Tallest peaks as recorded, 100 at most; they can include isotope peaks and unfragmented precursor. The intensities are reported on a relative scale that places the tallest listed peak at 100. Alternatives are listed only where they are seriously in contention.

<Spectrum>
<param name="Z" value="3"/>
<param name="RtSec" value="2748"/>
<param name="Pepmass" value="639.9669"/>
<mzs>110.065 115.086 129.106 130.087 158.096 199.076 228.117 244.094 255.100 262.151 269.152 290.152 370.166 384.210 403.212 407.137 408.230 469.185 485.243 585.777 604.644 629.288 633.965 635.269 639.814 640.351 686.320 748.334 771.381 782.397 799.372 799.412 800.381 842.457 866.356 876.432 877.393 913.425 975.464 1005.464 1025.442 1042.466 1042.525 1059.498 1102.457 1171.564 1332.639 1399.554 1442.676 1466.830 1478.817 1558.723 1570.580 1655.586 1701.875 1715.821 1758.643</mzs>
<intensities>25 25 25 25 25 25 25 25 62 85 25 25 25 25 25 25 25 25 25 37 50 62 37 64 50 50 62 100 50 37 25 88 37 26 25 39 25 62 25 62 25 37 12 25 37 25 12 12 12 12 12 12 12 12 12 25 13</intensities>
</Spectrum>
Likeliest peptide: DREIDGLNEQLEEDSR, probability 99%
Molecular formula: C76H124N24O34 | Theoretical neutral mass: 1916.8712 Da | Precursor mass error: +4.0 ppm | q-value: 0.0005
Explained peaks: 158.096 y1-NH3; 244.094 internal NE; 255.100 b2-NH3; 262.151 y2; 485.243 internal LNEQ; 585.777 b10^2; 629.288 b5; 633.965 prec-H2O^3; 635.269 y5; 686.320 b6; 748.334 y6; 771.381 b13^2; 782.397 b7-NH3; 799.412 b7; 876.432 y7; 913.425 b8; 1005.464 y8; 1025.442 b9-NH3; 1042.466 b9; 1102.457 y9-NH3

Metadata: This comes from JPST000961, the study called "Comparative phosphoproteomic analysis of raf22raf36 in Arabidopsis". Biological source: Arabidopsis thaliana. The proteins underwent trypsin digestion. The mass spectrometer was TripleTOF 5600.